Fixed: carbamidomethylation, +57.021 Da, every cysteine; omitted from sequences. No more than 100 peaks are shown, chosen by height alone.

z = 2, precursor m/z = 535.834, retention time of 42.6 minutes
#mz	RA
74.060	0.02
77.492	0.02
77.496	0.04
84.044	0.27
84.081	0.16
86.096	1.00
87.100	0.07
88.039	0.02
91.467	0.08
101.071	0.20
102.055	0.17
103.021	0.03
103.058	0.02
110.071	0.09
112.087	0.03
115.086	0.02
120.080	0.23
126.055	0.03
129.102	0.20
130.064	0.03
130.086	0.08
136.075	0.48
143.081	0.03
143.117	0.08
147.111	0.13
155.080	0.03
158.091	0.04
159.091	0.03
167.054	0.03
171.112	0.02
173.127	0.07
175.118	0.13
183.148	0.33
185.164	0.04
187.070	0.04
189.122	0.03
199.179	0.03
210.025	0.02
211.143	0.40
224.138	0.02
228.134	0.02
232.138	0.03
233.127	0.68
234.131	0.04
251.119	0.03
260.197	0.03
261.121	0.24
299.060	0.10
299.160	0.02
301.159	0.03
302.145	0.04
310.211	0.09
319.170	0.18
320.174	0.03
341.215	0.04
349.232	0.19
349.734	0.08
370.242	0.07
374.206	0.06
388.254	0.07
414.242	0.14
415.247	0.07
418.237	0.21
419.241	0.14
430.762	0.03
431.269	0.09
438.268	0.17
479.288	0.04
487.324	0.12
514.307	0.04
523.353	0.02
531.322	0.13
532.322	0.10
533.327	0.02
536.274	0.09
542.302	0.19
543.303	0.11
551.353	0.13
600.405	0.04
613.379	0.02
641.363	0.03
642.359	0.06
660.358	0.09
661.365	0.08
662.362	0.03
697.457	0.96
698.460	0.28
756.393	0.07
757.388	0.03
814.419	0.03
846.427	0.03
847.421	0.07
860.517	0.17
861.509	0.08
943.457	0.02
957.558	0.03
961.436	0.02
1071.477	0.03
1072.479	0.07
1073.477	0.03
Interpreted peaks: 147.111 is y1 +K; 260.197 is y2 +I; 388.254 is y3 +Q; 487.324 is y4 +V; 600.405 is y5 +L; 697.457 is y6 +P; 349.232 is y6^2; 860.517 is y7 +Y; 430.762 is y7^2; 957.558 is y8 +P; 479.288 is y8^2; 211.143 is b2 +LP; 374.206 is b3 +Y; 129.102 is y1-H2O; 130.086 is y1-NH3; 370.242 is y3-H2O; 183.148 is a2; 228.134 is internal-VQ; 233.127 is internal-PY-CO; 261.121 is internal-PY; 310.211 is internal-PLV; 341.215 is internal-LVQ; 438.268 is internal-PLVQ; 551.353 is internal-PLVQI; 84.044 is Q-NH3 immonium; 84.081 is K-NH3 immonium; 86.096 is L/I immonium; 101.071 is Q immonium; 136.075 is Y immonium; 87.100 is L/I immonium+i; 234.131 is internal-PY-CO+i; 349.734 is y6^2+i; 698.460 is y6+i
Sequences that fit:
- LPYPLVQIK (0.99)
PTMs: none; Molecular formula: C53H87N11O12; Theoretical neutral mass: 1069.6536 Da; Explained intensity: 63%; Cleavages seen: 8 of 8; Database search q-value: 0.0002; Source protein: Cadherin-15 (CDH15, P55291); Location: 61-69; Measured neutral mass: 1069.653 Da; Residues whose order the peaks leave open: none

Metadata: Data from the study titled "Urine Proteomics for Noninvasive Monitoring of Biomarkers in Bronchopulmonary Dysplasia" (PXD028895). Taxon: Homo sapiens. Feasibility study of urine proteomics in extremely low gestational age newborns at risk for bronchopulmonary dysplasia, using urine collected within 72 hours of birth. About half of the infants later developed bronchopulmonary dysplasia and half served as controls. Sample details: material: urine; time: within 72 hours of birth; extract: MStern Blotting tryptic digest. The protein sample was treated with trypsin for digestion. The mass spectrometer used was Q Exactive, with HCD as the fragmentation method.